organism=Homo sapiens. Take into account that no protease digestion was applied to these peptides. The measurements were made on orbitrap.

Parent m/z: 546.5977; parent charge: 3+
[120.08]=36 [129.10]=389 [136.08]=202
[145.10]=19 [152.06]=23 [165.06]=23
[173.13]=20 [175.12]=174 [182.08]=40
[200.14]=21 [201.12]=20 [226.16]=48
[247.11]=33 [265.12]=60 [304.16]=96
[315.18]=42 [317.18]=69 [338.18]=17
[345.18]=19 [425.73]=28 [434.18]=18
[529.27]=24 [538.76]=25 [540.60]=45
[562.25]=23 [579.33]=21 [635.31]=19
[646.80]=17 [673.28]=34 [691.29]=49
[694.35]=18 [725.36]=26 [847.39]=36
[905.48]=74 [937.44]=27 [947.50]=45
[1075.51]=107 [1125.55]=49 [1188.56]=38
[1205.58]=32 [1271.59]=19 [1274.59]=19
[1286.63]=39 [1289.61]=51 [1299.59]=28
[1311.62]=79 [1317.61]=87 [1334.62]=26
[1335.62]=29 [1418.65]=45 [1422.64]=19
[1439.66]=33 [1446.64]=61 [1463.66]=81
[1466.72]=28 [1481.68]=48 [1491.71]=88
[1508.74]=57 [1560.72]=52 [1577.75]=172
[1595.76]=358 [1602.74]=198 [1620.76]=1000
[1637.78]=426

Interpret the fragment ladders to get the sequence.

The uncharged mass of the precursor at m/z 546.5977 (3+) is 1636.771 Da.

y series, read from the C-terminus, beginning at water plus a proton (19.018):
y1 175.12: +156.10 = R
y2 304.16: +129.04 = E
y4 562.25: +258.09 = maybe E + E
y5 691.29: +129.04 = E
y6 847.39: +156.10 = R
y 1508.74: +661.35 = a gap of unknown composition
From the last y ion to the whole peptide (MH+): 129.04 = E

For the b series, read from the N-terminus and start from a proton (1.007):
b 947.50: +946.49 = a gap of unknown composition
b 1205.58: +258.08 = maybe E + E
b 1334.62: +129.04 = E
b 1463.66: +129.04 = E
Last b ion to whole peptide (MH+, less water): 156.11 = R

Between the cleavages of b 1205.58 and y 562.25, by the precursor mass: 129.04 = E

Together the steps give E<gap 661.35>REEEER, with each open stretch written as its mass.

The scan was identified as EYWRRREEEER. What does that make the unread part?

YWRR weighs 661.345, for the gap of 661.35.
Peptide mass: 1636.771 Da (calculated).

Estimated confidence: 0.99
Assigned peaks: 136.08 = Imm-Y, 175.12 = y1, 265.12 = a2, 304.16 = y2, 540.60 = precursor-H2O 3+, 562.25 = y4, 673.28 = y5-H2O, 691.29 = y5, 847.39 = y6, 947.50 = b6, 1188.56 = b8-NH3, 1205.58 = b8, 1317.61 = b9-NH3, 1334.62 = b9, 1335.62 = b9 M+1, 1446.64 = b10-NH3, 1463.66 = b10, 1491.71 = y10-NH3, 1508.74 = y10, 1637.78 = precursor